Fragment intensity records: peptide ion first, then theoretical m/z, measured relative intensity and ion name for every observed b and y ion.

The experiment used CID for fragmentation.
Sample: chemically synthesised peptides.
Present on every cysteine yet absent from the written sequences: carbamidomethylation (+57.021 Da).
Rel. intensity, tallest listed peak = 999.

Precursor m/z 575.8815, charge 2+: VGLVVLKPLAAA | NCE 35
232.129 30 y3
270.181 310 b3
342.226 50 y7(2+)
345.213 30 y4
355.252 20 b7(2+)
369.250 559 b4
441.295 120 y9(2+)
442.266 410 y5
460.321 50 b9(2+)
468.318 659 b5
495.839 120 b10(2+)
497.837 130 y10(2+)
526.347 100 y11(2+)
531.358 539 b11(2+)
570.361 220 y6
581.402 470 b6
683.445 909 y7
709.497 250 b7
782.513 999 y8
806.550 20 b8
881.582 230 y9
919.634 120 b9
990.671 509 b10
1051.687 10 y11
1061.708 20 b11

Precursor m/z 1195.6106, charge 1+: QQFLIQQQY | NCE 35
404.193 67 b3
438.198 112 y3
517.277 146 b4
566.257 528 y4
630.361 561 b5
679.341 303 y5
758.420 685 b6
792.425 258 y6
886.478 651 b7
939.493 528 y7
1014.537 999 b8
1067.552 34 y8

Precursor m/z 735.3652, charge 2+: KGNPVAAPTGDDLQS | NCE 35
234.108 40 y2
300.167 20 b3
347.193 10 y3
462.219 10 y4
496.288 160 b5
562.273 30 b12(2+)
567.325 380 b6
618.815 120 b13(2+)
634.268 20 y6
638.362 779 b7
682.844 999 b14(2+)
832.368 619 y8
836.462 40 b9
893.484 20 b10
903.405 290 y9
974.443 120 y10
1008.511 30 b11
1123.538 70 b12
1170.564 40 y12
1236.622 230 b13
1341.628 50 y14

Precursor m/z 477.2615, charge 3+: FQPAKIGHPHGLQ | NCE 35
260.160 10 y2
276.134 200 b2
551.294 20 y5
577.825 999 y11(2+)
641.854 20 y12(2+)
642.354 110 b12(2+)

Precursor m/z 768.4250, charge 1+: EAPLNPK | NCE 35
244.166 100 y2
298.140 20 b3
358.208 130 y3
411.224 30 b4
471.293 20 y4
525.267 290 b5
568.345 999 y5
622.320 60 b6
639.382 310 y6

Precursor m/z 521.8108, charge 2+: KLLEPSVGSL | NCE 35
219.134 50 y2
242.186 20 b2
276.155 100 y3
355.270 150 b3
375.224 70 y4
456.263 300 b9(2+)
462.256 20 y5
484.313 979 b4
559.309 999 y6
581.366 10 b5
668.398 90 b6
688.351 160 y7
767.466 300 b7
801.435 30 y8
824.488 90 b8
911.520 190 b9

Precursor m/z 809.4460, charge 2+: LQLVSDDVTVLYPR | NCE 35
242.150 120 b2
272.172 260 y2
355.234 250 b3
424.255 20 y7(2+)
435.235 979 y3
454.302 150 b4
541.334 30 b5
548.319 689 y4
647.388 260 y5
656.361 50 b6
688.875 70 y12(2+)
748.435 470 y6
752.904 30 y13(2+)
771.388 60 b7
847.504 120 y7
870.457 180 b8
962.531 170 y8
971.504 130 b9
1070.573 270 b10
1077.557 250 y9
1164.589 999 y10
1183.657 450 b11
1263.658 460 y11
1346.720 260 b12
1376.742 470 y12

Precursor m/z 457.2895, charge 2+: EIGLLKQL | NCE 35
132.102 70 y1
243.134 270 b2
260.160 130 y2
300.155 30 b3
327.713 30 b6(2+)
336.226 60 y6(2+)
388.255 969 y3
391.742 270 b7(2+)
392.768 150 y7(2+)
413.239 170 b4
501.340 999 y4
526.324 120 b5
614.424 50 y5
654.419 150 b6
671.445 689 y6
782.477 300 b7
784.529 20 y7

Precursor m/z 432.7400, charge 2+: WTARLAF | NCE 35
166.086 461 y1
237.123 115 y2
288.134 384 b2
289.176 38 y5(2+)
350.207 307 y3
506.309 77 y4
515.273 77 b4
577.346 999 y5
628.357 77 b5
678.393 230 y6
699.394 577 b6

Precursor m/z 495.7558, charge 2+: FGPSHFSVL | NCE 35
205.097 110 b2
231.170 160 y2
318.202 30 y3
337.158 40 b6(2+)
380.674 110 b7(2+)
389.182 20 b4
393.711 999 y7(2+)
422.222 90 y8(2+)
430.208 849 b8(2+)
465.271 140 y4
526.241 250 b5
602.330 70 y5
673.309 190 b6
689.362 20 y6
760.341 340 b7
786.414 290 y7
843.436 120 y8
859.410 979 b8

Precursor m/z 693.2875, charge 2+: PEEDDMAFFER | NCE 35
227.103 210 b2
304.162 60 y2
356.145 180 b3
451.230 360 y3
471.172 360 b4
515.719 20 y8(2+)
580.240 30 y9(2+)
586.199 430 b5
598.298 519 y4
644.761 20 y10(2+)
669.336 559 y5
717.240 70 b6
788.277 110 b7
800.376 599 y6
915.403 450 y7
935.345 90 b8
1030.430 460 y8
1082.414 30 b9
1159.472 999 y9
1211.456 50 b10
1288.515 240 y10

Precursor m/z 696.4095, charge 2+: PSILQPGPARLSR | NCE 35
262.151 35 y2
298.176 315 b3
350.217 18 y6(2+)
375.235 140 y3
411.260 210 b4
427.254 175 y8(2+)
491.283 140 y9(2+)
509.296 88 b10(2+)
531.336 53 y4
539.319 263 b5
547.825 175 y10(2+)
565.838 946 b11(2+)
602.373 105 y5
604.367 193 y11(2+)
609.354 35 b12(2+)
636.372 70 b6
647.883 228 y12(2+)
756.448 88 y7
790.446 719 b8
853.500 999 y8
861.483 35 b9
981.559 105 y9
1017.584 245 b10
1094.643 53 y10
1130.668 140 b11
1217.700 280 b12

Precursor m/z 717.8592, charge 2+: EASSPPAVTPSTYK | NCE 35
375.151 30 b4
472.204 10 b5
482.261 10 y9(2+)
530.787 999 y10(2+)
574.303 70 y11(2+)
595.309 160 y5
617.819 50 y12(2+)
640.294 20 b7
696.356 430 y6
739.362 90 b8
795.425 60 y7
840.410 60 b9
866.462 10 y8
963.515 120 y9
1060.567 420 y10
1147.599 30 y11
1234.631 30 y12

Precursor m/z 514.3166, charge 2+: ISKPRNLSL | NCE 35
201.123 30 b2
219.134 30 y2
329.218 20 b3
348.711 60 b6(2+)
405.253 120 b7(2+)
414.259 360 y7(2+)
426.271 30 b4
448.769 250 b8(2+)
457.775 999 y8(2+)
582.372 10 b5
602.362 20 y5
696.415 50 b6
699.415 679 y6
809.499 50 b7
827.510 80 y7
896.531 20 b8
914.542 60 y8